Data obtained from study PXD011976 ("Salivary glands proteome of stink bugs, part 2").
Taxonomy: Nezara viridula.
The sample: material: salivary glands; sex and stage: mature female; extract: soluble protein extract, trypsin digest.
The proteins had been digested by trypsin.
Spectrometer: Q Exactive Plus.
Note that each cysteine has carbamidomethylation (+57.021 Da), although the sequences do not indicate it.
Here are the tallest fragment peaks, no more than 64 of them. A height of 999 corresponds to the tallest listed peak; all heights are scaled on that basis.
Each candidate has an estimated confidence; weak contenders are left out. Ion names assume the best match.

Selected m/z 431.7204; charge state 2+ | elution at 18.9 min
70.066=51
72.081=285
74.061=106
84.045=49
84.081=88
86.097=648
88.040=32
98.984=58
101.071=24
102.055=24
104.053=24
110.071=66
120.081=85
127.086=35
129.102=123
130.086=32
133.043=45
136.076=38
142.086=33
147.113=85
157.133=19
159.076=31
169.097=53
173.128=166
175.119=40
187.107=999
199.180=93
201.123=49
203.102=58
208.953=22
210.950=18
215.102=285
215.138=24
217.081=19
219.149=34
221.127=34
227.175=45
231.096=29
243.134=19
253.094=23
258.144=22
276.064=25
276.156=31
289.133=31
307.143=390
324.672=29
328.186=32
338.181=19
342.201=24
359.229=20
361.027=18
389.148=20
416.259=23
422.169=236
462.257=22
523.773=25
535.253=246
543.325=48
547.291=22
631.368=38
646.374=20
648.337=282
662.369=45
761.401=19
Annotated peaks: 147.11 (y1), 307.14 (y2), 422.17 (y3), 535.25 (y4), 648.34 (y5), 324.67 (y5++), 215.10 (b2), 328.19 (b3), 129.10 (y1-H2O), 130.09 (y1-NH3), 289.13 (y2-H2O), 88.04 (a1), 187.11 (a2), 199.18 (internal II-CO), 227.18 (internal II), 276.06 (internal DC), 342.20 (internal IID), 389.15 (internal IDC), 72.08 (immonium V), 84.08 (immonium K-NH3), 86.10 (immonium L/I), 133.04 (immonium C(cam))
Best hit: DVIIDCK, secure
Modifications: only the fixed ones
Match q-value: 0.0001
From protein: K Homology domain-containing protein (NEZAVI_LOCUS5212, A0A9P0H3T1)
Precursor neutral mass: 861.426 Da